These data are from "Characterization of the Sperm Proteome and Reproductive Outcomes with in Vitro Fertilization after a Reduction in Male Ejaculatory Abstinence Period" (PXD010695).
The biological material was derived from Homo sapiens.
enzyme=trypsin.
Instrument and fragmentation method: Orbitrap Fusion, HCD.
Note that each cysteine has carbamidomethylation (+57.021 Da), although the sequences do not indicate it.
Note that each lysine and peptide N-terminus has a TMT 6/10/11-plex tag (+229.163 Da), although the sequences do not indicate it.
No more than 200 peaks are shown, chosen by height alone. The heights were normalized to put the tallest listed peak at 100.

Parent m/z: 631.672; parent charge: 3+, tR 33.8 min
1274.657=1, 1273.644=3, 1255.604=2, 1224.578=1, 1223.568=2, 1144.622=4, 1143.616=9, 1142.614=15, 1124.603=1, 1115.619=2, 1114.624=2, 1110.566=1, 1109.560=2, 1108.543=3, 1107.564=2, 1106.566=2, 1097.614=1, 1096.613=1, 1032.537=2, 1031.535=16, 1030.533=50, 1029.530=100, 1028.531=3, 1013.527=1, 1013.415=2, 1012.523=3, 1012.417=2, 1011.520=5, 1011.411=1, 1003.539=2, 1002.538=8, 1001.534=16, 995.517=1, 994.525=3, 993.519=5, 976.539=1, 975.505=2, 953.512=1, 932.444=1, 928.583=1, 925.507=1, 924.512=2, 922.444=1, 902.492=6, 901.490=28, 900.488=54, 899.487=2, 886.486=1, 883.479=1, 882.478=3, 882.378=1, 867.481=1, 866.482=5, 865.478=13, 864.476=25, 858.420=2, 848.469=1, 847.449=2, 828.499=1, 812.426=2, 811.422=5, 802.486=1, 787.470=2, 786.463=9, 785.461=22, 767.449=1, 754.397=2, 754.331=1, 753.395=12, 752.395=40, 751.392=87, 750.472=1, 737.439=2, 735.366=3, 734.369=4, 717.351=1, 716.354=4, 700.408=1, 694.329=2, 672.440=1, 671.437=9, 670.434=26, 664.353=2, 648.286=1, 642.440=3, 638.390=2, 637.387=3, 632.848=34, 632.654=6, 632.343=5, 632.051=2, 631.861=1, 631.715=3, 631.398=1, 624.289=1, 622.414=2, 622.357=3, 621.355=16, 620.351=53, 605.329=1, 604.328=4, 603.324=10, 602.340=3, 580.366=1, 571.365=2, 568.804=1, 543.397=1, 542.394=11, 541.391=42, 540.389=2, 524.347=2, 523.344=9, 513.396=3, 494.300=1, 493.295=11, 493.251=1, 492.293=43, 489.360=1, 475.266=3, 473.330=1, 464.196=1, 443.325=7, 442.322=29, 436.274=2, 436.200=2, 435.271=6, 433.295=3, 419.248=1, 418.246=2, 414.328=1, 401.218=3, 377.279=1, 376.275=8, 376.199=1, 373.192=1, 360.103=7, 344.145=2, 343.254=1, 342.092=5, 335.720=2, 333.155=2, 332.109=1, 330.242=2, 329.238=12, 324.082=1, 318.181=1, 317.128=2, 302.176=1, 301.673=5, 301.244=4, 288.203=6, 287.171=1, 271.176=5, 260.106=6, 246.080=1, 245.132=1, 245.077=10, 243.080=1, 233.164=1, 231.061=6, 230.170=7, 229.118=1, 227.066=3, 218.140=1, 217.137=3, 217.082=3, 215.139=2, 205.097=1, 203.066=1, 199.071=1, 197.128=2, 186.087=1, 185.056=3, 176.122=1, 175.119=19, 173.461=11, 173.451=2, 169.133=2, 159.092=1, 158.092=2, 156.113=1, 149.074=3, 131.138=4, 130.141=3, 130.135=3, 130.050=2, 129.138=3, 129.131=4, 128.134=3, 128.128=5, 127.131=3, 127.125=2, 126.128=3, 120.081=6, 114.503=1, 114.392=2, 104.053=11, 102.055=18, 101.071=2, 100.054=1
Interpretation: VLVEDDEIMQGFIR
Est. probability: 99%
PTMs: only the fixed ones
Elemental formula: C81[13C]4H138N19[15N]O26S
Bonds covered: 13 of 13
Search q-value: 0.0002
Measured neutral mass: 1891.994 Da
Order not shown by the fragments: none
Peak labels: 1029.530: b7, 751.392: y6, 900.488: b6, 620.351: y5, 1030.533: b7 isotope, 492.293: y4, 541.391: b3, 752.395: y6 isotope, 442.322: b2, 901.490: b6 isotope, 670.434: b4, 864.476: y7, 785.461: b5, 175.119: y1, 102.055: imm. E, 1031.535: b7 2nd isotope, 1001.534: a7, 621.355: y5 isotope, 1142.614: b8, 865.478: y7 isotope, 753.395: y6 2nd isotope, 329.238: b1, 493.295: y4 isotope, 542.394: b3 isotope, 104.053: imm. M, 245.077: internal-ED, 603.324: y5-NH3, 671.437: b4 isotope, 1143.616: b8 isotope, 786.463: b5 isotope, 1002.538: a7 isotope, 360.103: internal-EDD, 230.170: intact tag, 443.325: b2 isotope, 902.492: b6 2nd isotope, 288.203: y2, 120.081: imm. F, 435.271: y3, 231.061: internal-DD, 260.106: internal-MQ, 342.092: internal-EDD-H2O, 866.482: y7 2nd isotope, 993.519: y8, 271.176: y2-NH3, 128.128: reporter ion, 1011.520: b7-H2O, 604.328: y5-NH3 isotope, 734.369: y6-NH3, 131.138: reporter ion, 129.131: reporter ion, 1144.622: b8 2nd isotope, 301.244: a1, 994.525: y8 isotope, 217.137: internal-IM-CO, 130.135: reporter ion, 128.134: reporter ion, 227.066: internal-ED-H2O, 1012.523: b7-H2O isotope, 129.138: reporter ion, 735.366: y6-NH3 isotope, 882.478: b6-H2O, 127.131: reporter ion, 642.440: a4, 622.357: y5 2nd isotope, 1108.543: y9, 130.141: reporter ion, 126.128: reporter ion, 513.396: a3, 1273.644: b9, 217.082: internal-ED-CO, 475.266: y4-NH3, 317.128: internal-MQG, 1032.537: b7 3rd isotope, 1114.624: a8, 1115.619: a8 isotope, 158.092: y1-NH3, 101.071: imm. Q, 1223.568: y10, 787.470: b5 2nd isotope, 333.155: internal-QGF, 975.505: y8-H2O, 330.242: b1 isotope, 127.125: reporter ion, 418.246: y3-NH3, 1003.539: a7 2nd isotope, 754.397: y6 3rd isotope, 847.449: y7-NH3, 436.274: y3 isotope, 344.145: internal-VED, 318.181: internal-GFI, 494.300: y4 2nd isotope, 672.440: b4 2nd isotope, 883.479: b6-H2O isotope, 414.328: a2, 203.066: internal-DD-CO, 1124.603: b8-H2O, 1274.657: b9 isotope, 229.118: internal-VE, 176.122: y1 isotope, 1013.527: b7-H2O 2nd isotope, 246.080: internal-ED isotope, 605.329: y5-NH3 2nd isotope, 376.199: y6 2+, 1224.578: y10 isotope, 245.132: internal-IM, 186.087: internal-QG, 373.192: internal-IMQ, 867.481: y7 3rd isotope, 464.196: internal-MQGF, 767.449: b5-H2O, 205.097: internal-GF, 543.397: b3 2nd isotope, 218.140: internal-IM-CO isotope, 419.248: y3-NH3 isotope